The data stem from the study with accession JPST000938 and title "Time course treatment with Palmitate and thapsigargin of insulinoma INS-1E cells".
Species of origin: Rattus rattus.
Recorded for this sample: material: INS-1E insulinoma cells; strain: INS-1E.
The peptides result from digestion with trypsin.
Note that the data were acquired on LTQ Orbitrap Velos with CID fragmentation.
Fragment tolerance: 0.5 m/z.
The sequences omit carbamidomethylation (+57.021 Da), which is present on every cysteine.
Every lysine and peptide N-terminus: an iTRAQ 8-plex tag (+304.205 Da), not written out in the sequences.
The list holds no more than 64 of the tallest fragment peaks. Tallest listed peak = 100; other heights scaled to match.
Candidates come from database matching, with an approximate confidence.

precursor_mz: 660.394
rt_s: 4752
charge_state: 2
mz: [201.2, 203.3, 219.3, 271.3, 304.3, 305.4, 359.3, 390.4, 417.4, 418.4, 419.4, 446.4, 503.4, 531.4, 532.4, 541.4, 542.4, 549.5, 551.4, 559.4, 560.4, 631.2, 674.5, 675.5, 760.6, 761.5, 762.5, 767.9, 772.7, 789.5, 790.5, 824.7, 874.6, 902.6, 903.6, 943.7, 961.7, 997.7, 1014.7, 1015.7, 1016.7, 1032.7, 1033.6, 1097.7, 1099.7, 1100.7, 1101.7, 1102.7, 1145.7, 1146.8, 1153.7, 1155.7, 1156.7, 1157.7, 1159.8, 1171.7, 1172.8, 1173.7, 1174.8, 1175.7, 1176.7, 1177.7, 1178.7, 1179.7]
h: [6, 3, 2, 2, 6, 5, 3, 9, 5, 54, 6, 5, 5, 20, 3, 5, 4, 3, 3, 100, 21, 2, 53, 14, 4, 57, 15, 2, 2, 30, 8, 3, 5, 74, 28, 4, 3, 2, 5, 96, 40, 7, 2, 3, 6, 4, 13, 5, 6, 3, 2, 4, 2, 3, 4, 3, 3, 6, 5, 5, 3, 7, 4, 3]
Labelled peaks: 359.3: y3, 446.4: y4, 559.4: y5, 674.5: y6, 789.5: y7, 902.6: y8, 418.4: b1, 531.4: b2, 761.5: b4, 874.6: b5, 961.7: b6, 1032.7: b7, 1145.7: b8, 541.4: y5-H2O, 943.7: b6-H2O, 1014.7: b7-H2O, 390.4: a1, 503.4: a2, 419.4: b1+i, 532.4: b2+i, 560.4: y5+i, 675.5: y6+i, 762.5: b4+i, 790.5: y7+i, 903.6: y8+i, 1033.6: b7+i, 1146.8: b8+i
Peptide: LLDDLSALR
Match probability: 99%
Chemical formula: C51[13C]7H102N15[15N]O18; Share of listed intensity explained: 66%; Bond coverage: 8 of 8; Protein: Nuclear mitotic apparatus protein 1 (Numa1, F1LW91); Observed mass: 1318.773 Da; Order not shown by the fragments: none